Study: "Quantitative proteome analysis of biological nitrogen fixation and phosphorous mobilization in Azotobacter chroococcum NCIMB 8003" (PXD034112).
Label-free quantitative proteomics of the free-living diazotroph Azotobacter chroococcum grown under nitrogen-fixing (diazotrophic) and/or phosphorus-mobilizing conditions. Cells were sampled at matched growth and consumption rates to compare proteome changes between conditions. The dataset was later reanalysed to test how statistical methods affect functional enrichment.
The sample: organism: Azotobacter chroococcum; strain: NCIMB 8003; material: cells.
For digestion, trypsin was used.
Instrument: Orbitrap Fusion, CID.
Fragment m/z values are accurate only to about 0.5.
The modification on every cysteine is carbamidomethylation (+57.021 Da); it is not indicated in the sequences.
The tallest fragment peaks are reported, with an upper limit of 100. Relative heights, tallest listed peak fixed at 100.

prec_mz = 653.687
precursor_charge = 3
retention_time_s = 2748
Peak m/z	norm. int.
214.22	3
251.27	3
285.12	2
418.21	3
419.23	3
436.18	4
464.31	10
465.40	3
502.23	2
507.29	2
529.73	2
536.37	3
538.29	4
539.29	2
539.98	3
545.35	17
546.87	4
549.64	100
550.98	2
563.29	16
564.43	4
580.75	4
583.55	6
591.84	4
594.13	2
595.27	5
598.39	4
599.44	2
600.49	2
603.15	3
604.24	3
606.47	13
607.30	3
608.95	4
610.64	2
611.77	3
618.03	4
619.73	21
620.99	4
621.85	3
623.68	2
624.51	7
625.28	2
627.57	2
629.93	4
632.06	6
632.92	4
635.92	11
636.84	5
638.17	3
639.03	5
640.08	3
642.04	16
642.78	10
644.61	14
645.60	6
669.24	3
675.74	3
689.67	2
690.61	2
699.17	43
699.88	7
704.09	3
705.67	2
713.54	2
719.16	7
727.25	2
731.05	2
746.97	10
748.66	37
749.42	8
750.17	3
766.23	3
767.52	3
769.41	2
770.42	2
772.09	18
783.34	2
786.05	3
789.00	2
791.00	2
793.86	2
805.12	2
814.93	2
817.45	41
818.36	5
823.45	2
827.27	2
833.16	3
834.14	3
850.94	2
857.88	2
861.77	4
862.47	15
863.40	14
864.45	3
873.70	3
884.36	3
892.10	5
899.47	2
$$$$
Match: AAALHVSPDGRFLYATNR 0.98
Explained intensity: 37%; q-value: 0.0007
Fragment annotation:
y9(2+): 549.64
y12(2+): 699.17
y13(2+): 748.66
b3: 214.22
b5: 464.31
b6: 563.29
b9: 862.47
b6-H2O or y14(3+): 545.35
b5+i: 465.40
b6+i: 564.43